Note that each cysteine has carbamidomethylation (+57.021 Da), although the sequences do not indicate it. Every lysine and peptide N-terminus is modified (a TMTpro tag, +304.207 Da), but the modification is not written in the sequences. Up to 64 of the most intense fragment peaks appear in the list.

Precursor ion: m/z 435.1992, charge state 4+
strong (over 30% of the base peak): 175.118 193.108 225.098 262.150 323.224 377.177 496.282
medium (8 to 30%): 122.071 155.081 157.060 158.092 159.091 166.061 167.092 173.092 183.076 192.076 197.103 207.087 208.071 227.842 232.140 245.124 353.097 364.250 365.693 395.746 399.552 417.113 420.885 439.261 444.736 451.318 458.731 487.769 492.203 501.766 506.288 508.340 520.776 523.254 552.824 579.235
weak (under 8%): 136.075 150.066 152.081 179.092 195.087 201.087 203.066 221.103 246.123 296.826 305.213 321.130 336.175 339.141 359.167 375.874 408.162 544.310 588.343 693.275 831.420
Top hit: SHNSWENSDDSR
Posterior probability: 0.99
Calculated monoisotopic mass: 1736.7675 Da; Mass error: +0.1 ppm; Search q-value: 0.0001; Taxon: Homo sapiens; Measured neutral mass: 1736.768 Da
Marked peaks: 158.09 (y1-NH3), 159.09 (immonium W), 175.12 (y1), 245.12 (y2-NH3), 262.15 (y2), 305.21 (cleaved tag), 321.13 (int HNS-H2O), 339.14 (int HNS), 359.17 (y3-H2O), 364.25 (a1), 365.69 (b4^2), 377.18 (y3), 458.73 (b5^2), 492.20 (y4), 523.25 (b6^2), 579.24 (y5), 693.28 (y6)

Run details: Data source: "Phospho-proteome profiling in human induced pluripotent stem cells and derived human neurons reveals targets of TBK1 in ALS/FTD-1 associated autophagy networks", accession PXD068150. The sample originates from Homo sapiens. Sample details: method: TMTpro 18-plex, Orbitrap HCD MS2. Protein digestion was performed with trypsin. Precursor fragmentation: HCD.